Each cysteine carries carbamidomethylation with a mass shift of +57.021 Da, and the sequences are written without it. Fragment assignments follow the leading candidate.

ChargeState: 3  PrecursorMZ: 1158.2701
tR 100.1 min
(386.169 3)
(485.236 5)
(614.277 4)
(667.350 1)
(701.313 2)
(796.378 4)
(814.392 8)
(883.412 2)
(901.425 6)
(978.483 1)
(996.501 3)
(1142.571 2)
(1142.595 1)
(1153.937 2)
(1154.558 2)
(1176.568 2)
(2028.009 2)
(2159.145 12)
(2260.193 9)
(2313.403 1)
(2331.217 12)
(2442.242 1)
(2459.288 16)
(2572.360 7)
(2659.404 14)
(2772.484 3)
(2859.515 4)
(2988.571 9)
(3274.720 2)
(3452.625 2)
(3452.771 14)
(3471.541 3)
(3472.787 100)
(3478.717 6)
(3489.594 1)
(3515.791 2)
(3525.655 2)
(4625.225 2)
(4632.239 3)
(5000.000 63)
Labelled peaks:
- 386.169: b4
- 485.236: b5
- 614.277: b6
- 701.313: b7
- 796.378: b8-H2O
- 814.392: b8
- 883.412: b9-H2O
- 901.425: b9
- 996.501: b10-H2O
- 1142.571: b11
- 2159.145: y20
- 2260.193: y21
- 2331.217: y22
- 2442.242: y23-NH3
- 2459.288: y23
- 2572.360: y24
- 2659.404: y25
- 2772.484: y26
- 2859.515: y27
- 2988.571: y28
- 3472.787: precursor
Peptide candidates:
1. AENAVESLSLQATPMGLLLSWLGAKPTEESTTK	90%
PTMs: none
Theoretical neutral mass: 3471.7807 Da
Neutral mass: 3471.788 Da

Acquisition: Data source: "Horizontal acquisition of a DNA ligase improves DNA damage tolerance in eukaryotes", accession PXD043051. The biological material was derived from Adineta vaga. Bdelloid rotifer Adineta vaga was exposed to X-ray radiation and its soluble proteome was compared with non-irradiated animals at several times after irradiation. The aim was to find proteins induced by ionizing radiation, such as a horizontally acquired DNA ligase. The sample: material: whole animal soluble protein extract. Digest: trypsin. Run on timsTOF Pro.